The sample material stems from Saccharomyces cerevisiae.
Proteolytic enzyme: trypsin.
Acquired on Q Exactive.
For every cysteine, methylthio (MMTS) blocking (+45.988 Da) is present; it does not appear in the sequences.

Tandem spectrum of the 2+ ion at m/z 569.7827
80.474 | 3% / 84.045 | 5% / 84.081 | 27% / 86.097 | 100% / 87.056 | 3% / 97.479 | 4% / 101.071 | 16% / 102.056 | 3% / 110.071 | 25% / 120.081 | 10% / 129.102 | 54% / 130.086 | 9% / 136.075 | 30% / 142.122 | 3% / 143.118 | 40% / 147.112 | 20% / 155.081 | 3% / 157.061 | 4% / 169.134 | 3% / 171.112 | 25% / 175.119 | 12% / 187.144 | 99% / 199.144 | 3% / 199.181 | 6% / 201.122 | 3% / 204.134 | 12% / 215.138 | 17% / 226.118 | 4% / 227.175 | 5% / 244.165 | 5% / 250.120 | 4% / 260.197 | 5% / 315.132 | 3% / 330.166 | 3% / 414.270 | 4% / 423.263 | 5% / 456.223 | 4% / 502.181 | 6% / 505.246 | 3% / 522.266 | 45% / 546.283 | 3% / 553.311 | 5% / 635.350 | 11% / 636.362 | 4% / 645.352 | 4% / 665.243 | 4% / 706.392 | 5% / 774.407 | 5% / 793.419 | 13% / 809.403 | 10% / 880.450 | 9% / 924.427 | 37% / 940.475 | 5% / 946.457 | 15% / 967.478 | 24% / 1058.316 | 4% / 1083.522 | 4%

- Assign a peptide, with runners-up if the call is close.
  TLDEQEYLK
Reliability: 0.98

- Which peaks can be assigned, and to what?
  84.05 = imm(E-H2O); 84.08 = imm(K-NH3); 86.10 = imm(L/I); 101.07 = imm(Q); 102.06 = imm(E); 129.10 = y1-H2O; 130.09 = y1-NH3; 136.08 = imm(Y); 147.11 = y1; 187.14 = a2; 215.14 = b2; 260.20 = y2; 330.17 = b3; 423.26 = y3; 502.18 = int(DEQE); 809.40 = y6; 924.43 = y7